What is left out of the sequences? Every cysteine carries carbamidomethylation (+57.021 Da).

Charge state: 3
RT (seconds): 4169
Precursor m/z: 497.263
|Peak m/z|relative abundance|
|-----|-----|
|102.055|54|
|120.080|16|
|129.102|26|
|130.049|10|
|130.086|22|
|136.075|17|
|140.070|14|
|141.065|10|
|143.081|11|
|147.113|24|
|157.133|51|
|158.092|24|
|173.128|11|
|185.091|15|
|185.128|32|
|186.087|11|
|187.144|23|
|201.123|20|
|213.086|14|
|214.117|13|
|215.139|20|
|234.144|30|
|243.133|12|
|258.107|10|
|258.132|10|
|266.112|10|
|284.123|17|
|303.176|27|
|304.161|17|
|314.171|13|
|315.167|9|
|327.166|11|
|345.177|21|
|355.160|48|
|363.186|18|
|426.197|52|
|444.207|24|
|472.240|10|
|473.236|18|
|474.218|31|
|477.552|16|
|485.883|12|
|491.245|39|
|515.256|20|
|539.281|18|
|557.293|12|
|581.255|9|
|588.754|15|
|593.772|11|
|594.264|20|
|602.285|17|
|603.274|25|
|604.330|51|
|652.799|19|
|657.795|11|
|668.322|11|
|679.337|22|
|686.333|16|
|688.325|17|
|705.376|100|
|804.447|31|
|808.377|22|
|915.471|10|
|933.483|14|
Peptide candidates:
1. ETAAALEVTLQESK: very strong, 99%
Modified residues: none
Theoretical neutral mass: 1488.7672 Da
Explained intensity: 69%
Bonds covered: 9 of 13
Order taken from the database: E1-A5
Annotation: 102.06 is a1 | 129.10 is y1-H2O | 130.09 is y1-NH3 | 143.08 is internal AA | 147.11 is y1 | 157.13 is internal AL-CO | 173.13 is internal VT-CO | 185.13 is internal AL | 187.14 is internal TL-CO | 201.12 is internal VT | 213.09 is b2-H2O | 214.12 is internal AAA | 215.14 is internal TL | 234.14 is y2 | 243.13 is internal LE | 258.11 is internal QE | 284.12 is b3-H2O | 314.17 is internal ALE | 315.17 is internal TAAA | 345.18 is y3-H2O | 355.16 is b4-H2O | 363.19 is y3 | 426.20 is b5-H2O | 444.21 is b5 | 472.24 is internal TLQE | 473.24 is y4-H2O | 474.22 is y4-NH3 | 491.25 is y4 | 539.28 is b6-H2O | 557.29 is b6 | 604.33 is y5 | 668.32 is b7-H2O | 686.33 is b7 | 705.38 is y6 | 804.45 is y7 | 915.47 is y8-H2O | 933.48 is y8

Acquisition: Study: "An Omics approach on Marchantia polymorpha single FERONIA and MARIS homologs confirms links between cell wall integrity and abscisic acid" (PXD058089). Sampled organism(s): Marchantia polymorpha. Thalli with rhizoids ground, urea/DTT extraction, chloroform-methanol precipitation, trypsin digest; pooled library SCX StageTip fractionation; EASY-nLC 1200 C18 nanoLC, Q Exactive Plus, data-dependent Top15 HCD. Experimental condition: run type: fraction series; material: thallus with rhizoids; pooled conditions: Tak-1, Tak-2, Mpfer-1, Mpmri-1; extract: strong cation exchange fractionation; fraction: SCX fraction 5. Digested with trypsin. Fragment spectra were generated by HCD and measured on Q Exactive Plus.